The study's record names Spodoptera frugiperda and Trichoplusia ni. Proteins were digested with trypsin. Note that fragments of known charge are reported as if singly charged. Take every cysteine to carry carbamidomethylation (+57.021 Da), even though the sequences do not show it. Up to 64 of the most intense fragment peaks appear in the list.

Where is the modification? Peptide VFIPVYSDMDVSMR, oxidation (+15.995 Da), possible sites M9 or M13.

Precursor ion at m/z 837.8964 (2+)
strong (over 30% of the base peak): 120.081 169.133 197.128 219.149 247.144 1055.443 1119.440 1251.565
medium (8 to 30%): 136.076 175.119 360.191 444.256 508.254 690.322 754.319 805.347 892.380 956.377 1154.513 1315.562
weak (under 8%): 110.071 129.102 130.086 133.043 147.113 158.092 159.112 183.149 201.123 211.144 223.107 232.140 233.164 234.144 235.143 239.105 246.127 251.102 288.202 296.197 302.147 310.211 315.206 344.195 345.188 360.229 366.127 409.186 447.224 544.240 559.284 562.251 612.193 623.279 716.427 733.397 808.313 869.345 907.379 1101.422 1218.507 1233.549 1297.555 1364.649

y3+ at 409.186, y4+ at 508.254 and y5+ at 623.279: consistent with M13, not with M9. The modification is placed on M13, which gives VFIPVYSDMDVSM[Oxidation]R.

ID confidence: 0.99
Fragment matches: 247.144 is b2+ | 1251.565 is y11-CH4SO+ | 219.149 is a2+ | 169.133 is PV-CO internal | 197.128 is PV internal | 1055.443 is y9-CH4SO+ | 120.081 is F immonium | 1119.440 is y9+ | 1315.562 is y11+ | 892.380 is y8-CH4SO+ | 444.256 is y4-CH4SO+ | 690.322 is y6-CH4SO+ | 956.377 is y8+ | 136.076 is Y immonium | 1154.513 is y10-CH4SO+ | 175.119 is y1+ | 508.254 is y4+ | 754.319 is y6+ | 360.191 is PVY internal | 805.347 is y7-CH4SO+ | 869.345 is y7+ | 409.186 is y3+ | 211.144 is IP internal | 1218.507 is y10+ | 345.188 is y3-CH4SO+ | 562.251 is PVYSD internal | 559.284 is y5-CH4SO+ | 623.279 is y5+ | 183.149 is IP-CO internal | 1364.649 is y12-CH4SO+ | 1101.422 is y9-H2O+ | 447.224 is PVYS internal | 1297.555 is y11-H2O+ | 251.102 is YS internal | 360.229 is b3+ | 310.211 is IPV internal | 366.127 is YSD internal | 223.107 is YS-CO internal | 158.092 is y1-NH3+